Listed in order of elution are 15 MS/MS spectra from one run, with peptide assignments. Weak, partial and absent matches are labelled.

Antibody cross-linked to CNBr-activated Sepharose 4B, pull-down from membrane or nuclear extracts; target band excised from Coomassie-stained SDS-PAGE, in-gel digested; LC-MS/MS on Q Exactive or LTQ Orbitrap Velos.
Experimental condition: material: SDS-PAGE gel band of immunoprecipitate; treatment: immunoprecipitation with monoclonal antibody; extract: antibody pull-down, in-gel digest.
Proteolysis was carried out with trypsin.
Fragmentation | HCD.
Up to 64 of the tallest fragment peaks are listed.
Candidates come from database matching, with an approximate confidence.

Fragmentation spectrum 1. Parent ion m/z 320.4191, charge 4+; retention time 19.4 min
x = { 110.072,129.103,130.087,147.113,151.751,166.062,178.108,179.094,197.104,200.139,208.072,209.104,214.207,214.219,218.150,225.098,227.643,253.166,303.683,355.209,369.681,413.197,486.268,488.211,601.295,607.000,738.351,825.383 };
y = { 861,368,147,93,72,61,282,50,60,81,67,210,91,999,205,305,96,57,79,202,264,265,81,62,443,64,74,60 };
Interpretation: SHIRTDDVHAK - 99%
PTMs: none
Fragment matches:
H immonium	110.07
y1-H2O	129.10
y1-NH3	130.09
y1	147.11
y3^2	178.11
a2	197.10
y2-H2O	200.14
internal-HA	209.10
y2	218.15
b2	225.10
y4^2	227.64
y3	355.21
b7^2	413.20
internal-IRTD	486.27
internal-RTDD	488.21
b7	825.38

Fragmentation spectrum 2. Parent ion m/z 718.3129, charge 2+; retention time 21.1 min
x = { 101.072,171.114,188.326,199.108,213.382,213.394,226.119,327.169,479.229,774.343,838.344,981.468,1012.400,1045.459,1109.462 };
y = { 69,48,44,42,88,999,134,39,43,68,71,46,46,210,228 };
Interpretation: TPQPSSPM[Oxidation]DQM[Oxidation]GK - 90%
PTMs: oxidation on M8 and oxidation on M11
Fragment matches:
Q immonium	101.07
a2	171.11
b2	199.11
b3	327.17
y4	479.23
y7-CH4SO	774.34
y7	838.34
y9	1012.40
y10-CH4SO	1045.46
y10	1109.46

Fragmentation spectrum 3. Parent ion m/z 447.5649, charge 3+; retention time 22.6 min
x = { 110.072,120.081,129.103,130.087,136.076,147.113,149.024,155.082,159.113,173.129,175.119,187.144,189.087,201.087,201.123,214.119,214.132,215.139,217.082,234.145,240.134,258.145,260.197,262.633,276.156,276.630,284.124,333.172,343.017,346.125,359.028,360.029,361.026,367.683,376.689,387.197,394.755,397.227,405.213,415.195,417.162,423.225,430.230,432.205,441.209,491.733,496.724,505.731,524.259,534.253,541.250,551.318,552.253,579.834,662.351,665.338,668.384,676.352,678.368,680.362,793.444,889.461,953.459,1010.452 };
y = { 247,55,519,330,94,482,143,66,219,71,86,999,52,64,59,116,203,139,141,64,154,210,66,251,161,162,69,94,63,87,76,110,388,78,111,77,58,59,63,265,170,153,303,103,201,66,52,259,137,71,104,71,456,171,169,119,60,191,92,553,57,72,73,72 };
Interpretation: REEHLSEEAIK - 99%
PTMs: none
Fragment matches:
H immonium	110.07
y1-H2O	129.10
y1-NH3	130.09
y1	147.11
y2	260.20
b4^2	276.63
b5^2	333.17
internal-SEE	346.13
b6-H2O^2	367.68
b6^2	376.69
a3	387.20
b3	415.20
internal-SEEA	417.16
b7-H2O^2	432.21
b7^2	441.21
b8-H2O^2	496.72
b8^2	505.73
a4	524.26
b9^2	541.25
b4	552.25
b5	665.34
y6	676.35
b8	1010.45

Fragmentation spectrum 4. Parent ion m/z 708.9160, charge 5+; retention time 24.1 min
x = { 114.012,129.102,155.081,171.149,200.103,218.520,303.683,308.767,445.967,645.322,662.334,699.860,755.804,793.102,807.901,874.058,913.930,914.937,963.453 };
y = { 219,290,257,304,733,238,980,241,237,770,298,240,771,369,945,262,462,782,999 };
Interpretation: no peptide assigned

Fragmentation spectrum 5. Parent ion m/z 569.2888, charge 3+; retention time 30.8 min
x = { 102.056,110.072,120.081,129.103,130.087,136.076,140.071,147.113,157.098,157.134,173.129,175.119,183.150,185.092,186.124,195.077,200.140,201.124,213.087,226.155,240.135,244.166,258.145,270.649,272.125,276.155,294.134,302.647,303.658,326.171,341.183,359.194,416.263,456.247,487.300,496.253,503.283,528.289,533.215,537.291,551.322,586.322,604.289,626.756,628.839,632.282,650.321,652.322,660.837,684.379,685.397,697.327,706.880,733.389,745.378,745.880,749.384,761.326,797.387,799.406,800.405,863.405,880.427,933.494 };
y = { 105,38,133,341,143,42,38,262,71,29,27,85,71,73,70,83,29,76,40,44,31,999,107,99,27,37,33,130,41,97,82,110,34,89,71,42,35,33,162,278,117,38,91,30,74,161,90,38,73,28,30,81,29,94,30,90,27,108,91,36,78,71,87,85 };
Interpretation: unknown

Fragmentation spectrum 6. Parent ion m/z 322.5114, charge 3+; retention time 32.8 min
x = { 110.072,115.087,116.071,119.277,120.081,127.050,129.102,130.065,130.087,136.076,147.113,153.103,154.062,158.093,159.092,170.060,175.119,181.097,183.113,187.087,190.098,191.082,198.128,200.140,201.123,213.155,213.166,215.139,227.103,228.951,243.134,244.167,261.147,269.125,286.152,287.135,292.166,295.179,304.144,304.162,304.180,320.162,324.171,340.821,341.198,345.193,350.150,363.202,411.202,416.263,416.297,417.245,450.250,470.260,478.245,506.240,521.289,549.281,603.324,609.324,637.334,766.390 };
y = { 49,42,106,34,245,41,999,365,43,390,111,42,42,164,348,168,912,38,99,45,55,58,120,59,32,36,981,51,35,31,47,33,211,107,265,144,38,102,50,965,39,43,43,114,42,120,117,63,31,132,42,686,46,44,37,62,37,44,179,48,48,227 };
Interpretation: AKYWLER - 99%
PTMs: none
Fragment matches:
Y immonium	136.08
y1-NH3	158.09
W immonium	159.09
y1	175.12
b2-NH3	183.11
b2	200.14
internal-LE-CO	215.14
internal-LE	243.13
y2-H2O	286.15
y2-NH3	287.14
internal-KY	292.17
y2	304.16
b3-H2O	345.19
internal-YW	350.15
b3	363.20
y3	417.25
internal-KYW	478.25
a4	521.29
b4	549.28
y4	603.32
y5	766.39

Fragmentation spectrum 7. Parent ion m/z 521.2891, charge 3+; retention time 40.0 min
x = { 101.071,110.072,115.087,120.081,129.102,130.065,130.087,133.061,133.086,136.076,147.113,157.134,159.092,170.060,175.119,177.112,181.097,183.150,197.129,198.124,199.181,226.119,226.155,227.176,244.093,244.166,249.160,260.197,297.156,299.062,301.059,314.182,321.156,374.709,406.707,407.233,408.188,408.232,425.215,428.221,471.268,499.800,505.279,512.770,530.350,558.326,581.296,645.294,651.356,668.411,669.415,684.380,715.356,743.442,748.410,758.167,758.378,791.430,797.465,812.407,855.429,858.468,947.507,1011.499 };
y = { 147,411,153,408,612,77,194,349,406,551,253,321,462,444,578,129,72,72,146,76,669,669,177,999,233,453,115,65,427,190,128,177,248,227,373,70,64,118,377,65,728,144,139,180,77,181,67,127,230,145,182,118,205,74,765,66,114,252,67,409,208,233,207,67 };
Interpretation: LLVPQAQPPM[Oxidation]PAQR - 90%
PTMs: oxidation on M10
Fragment matches:
Q immonium	101.07
y1	175.12
a2	199.18
b2	227.18
internal-PQA	297.16
y7-CH4SO^2	374.71
y7^2	406.71
internal-PQAQ	425.22
y4	471.27
y6-CH4SO	651.36
y6	715.36
y7-CH4SO	748.41
y7	812.41
y9-CH4SO	947.51
y9	1011.50

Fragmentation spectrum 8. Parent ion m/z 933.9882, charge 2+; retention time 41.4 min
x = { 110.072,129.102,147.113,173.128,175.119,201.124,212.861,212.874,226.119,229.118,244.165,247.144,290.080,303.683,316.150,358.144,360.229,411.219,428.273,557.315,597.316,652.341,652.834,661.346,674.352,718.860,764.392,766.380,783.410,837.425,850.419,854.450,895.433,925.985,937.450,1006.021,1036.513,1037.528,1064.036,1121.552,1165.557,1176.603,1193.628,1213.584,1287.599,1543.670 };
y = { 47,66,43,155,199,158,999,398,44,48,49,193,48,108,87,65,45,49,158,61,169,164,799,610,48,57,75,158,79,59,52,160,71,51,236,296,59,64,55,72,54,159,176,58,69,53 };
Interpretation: VFLADQPIEAPEEPRR - 99%
PTMs: none
Fragment matches:
y1	175.12
internal-QP	226.12
b2	247.14
b3	360.23
y3	428.27
y4	557.32
y10^2	597.32
y11-H2O^2	652.34
y11-NH3^2	652.83
y11^2	661.35
b6	674.35
y12^2	718.86
y6-NH3	766.38
y6	783.41
y7-NH3	837.43
y7	854.45
y10-NH3	1176.60
y10	1193.63

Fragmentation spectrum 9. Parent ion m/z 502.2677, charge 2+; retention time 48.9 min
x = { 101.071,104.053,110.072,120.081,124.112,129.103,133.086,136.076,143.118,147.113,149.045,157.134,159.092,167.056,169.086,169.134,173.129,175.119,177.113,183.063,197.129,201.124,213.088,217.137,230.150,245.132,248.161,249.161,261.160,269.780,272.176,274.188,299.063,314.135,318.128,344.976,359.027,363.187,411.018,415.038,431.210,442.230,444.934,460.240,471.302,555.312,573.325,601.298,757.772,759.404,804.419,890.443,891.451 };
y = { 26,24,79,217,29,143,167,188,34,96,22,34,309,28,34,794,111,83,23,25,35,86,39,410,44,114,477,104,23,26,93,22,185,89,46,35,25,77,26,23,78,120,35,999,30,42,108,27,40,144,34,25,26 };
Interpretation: LMWIPDTK - 50%; IMWIPDTK - 50%
Mass alone cannot separate the I and L versions.
Fragment matches, assuming the first:
M immonium	104.05
y1-H2O	129.10
y1	147.11
W immonium	159.09
internal-PD	213.09
a2	217.14
y2-H2O	230.15
b2	245.13
y2	248.16
internal-PDT	314.14
internal-MW	318.13
y3	363.19
b3	431.21
y4-H2O	442.23
y4	460.24
y5-H2O	555.31
y5	573.33
y6	759.40
y7	890.44
y7+i	891.45

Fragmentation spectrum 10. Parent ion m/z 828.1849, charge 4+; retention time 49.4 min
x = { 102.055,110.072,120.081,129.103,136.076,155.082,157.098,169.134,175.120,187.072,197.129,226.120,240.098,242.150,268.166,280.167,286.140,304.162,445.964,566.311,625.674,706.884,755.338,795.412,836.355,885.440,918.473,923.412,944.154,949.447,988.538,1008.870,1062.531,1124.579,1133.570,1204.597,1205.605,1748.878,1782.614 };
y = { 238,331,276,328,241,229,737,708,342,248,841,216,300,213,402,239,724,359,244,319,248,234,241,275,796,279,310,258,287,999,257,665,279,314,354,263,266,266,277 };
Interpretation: VGEPVALSEEERLKLAQQQAALLM[Oxidation]QQEER - 90%
PTMs: oxidation on M24
Fragment matches:
E immonium	102.06
a2	129.10
b2	157.10
internal-PV-CO	169.13
y1	175.12
internal-GE	187.07
internal-PV	197.13
internal-PVA	268.17
b3	286.14
y2	304.16
y6	836.36
y7-CH4SO	885.44
y7	949.45
y26^3	1008.87
y8	1062.53
y9	1133.57
y10	1204.60
y10+i	1205.61

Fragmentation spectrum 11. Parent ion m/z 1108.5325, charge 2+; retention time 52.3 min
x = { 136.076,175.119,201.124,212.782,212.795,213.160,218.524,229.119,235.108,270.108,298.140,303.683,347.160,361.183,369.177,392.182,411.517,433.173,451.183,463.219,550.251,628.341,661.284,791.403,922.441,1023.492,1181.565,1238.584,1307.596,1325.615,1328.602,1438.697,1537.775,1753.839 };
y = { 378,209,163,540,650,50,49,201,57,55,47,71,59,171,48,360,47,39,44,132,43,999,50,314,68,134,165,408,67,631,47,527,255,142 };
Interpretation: not identified

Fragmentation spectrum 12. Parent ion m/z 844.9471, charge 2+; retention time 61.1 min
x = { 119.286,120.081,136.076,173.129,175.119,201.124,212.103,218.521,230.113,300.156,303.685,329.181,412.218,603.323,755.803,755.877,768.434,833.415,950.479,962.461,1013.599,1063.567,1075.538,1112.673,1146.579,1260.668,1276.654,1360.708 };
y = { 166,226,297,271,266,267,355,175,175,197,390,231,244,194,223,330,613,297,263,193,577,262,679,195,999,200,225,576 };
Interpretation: SLQTLALETEWELR - 99%
PTMs: none
Fragment matches:
a2	173.13
y1	175.12
b2	201.12
internal-QT-H2O	212.10
internal-QT	230.11
b3	329.18
b4-H2O	412.22
y4	603.32
y6	833.42
y7	962.46
y8	1075.54
y9	1146.58
y11	1360.71

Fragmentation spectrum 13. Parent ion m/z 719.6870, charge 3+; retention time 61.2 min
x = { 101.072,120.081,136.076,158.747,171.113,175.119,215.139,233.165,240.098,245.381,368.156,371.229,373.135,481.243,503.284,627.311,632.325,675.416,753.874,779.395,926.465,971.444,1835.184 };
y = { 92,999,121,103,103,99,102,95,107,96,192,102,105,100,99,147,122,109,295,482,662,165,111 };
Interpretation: QQQLESEQFLFFEDQLK - 90%
PTMs: none
Fragment matches:
a1	101.07
F immonium	120.08
b2-NH3	240.10
b3-NH3	368.16
y3-NH3	371.23
internal-EDQ	373.14
b4-NH3	481.24
y4	503.28
b5	627.31
y5	632.33
y6	779.40
y7	926.47
b8	971.44

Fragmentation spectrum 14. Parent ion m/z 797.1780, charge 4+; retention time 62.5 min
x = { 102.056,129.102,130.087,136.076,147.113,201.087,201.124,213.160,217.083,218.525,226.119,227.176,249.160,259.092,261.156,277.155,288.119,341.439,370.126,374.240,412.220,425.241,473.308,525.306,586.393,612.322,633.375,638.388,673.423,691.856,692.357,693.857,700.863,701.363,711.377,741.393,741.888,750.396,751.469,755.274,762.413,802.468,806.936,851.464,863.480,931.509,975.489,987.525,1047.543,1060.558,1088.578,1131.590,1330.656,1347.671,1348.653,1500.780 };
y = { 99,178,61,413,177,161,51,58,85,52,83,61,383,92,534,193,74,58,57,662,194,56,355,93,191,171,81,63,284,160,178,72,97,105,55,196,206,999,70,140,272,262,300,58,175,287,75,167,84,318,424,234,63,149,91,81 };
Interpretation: IYSLREPQTPTNVIILSEAEEESLVLNK - 99%
PTMs: none
Fragment matches:
E immonium	102.06
y1-H2O	129.10
y1-NH3	130.09
Y immonium	136.08
y1	147.11
internal-EA	201.09
internal-SL	201.12
internal-VI	213.16
internal-SE	217.08
internal-PQ	226.12
internal-II	227.18
a2	249.16
internal-EE	259.09
y2	261.16
b2	277.16
internal-SEA	288.12
y3	374.24
internal-PTNV	412.22
y4	473.31
internal-PTNVI	525.31
y5	586.39
b5	633.38
internal-PTNVII	638.39
y6	673.42
b12-H2O^2	691.86
b12-H2O^2+i	692.36
b12^2	700.86
b12^2+i	701.36
b13-H2O^2	741.39
b13-NH3^2	741.89
b13^2	750.40
b6	762.41
y7	802.47
b14^2	806.94
b15^2	863.48
y8	931.51
b8	987.53
y9	1060.56
b9	1088.58
y10	1131.59
y12	1347.67

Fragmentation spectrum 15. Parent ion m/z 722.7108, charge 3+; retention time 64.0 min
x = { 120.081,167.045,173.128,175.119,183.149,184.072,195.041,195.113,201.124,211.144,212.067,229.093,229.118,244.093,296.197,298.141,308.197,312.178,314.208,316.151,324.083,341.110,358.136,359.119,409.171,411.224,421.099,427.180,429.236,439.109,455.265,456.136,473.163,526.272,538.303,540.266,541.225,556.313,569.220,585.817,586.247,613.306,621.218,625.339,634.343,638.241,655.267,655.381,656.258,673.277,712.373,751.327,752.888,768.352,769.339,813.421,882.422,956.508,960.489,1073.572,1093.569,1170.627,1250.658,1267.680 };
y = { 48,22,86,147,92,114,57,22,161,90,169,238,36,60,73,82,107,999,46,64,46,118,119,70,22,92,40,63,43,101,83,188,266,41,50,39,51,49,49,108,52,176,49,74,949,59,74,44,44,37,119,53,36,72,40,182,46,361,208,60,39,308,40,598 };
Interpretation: NNEDISIIPPLFTVSVDHR - 99%
PTMs: none
Fragment matches:
F immonium	120.08
internal-IS-CO	173.13
y1	175.12
internal-IP-CO	183.15
internal-PP	195.11
internal-IS	201.12
internal-IP	211.14
b2-NH3	212.07
b2	229.09
internal-DI	229.12
internal-NE	244.09
internal-ISI-H2O	296.20
internal-DIS-H2O	298.14
internal-IPP	308.20
y2	312.18
internal-ISI	314.21
internal-DIS	316.15
b3-NH3	341.11
b3	358.14
internal-NED	359.12
internal-DISI	429.24
internal-PPLF	455.27
b4-NH3	456.14
b4	473.16
y4	526.27
internal-PPLFT	556.31
b5-NH3	569.22
y10^2	585.82
b5	586.25
y5	613.31
y11-H2O^2	625.34
y11^2	634.34
b6-H2O	655.27
internal-PPLFTV	655.38
b6-NH3	656.26
b6	673.28
y6	712.37
b7-H2O	768.35
b7-NH3	769.34
y7	813.42
b8-NH3	882.42
y8	960.49
y9	1073.57
y10	1170.63
y11-NH3	1250.66
y11	1267.68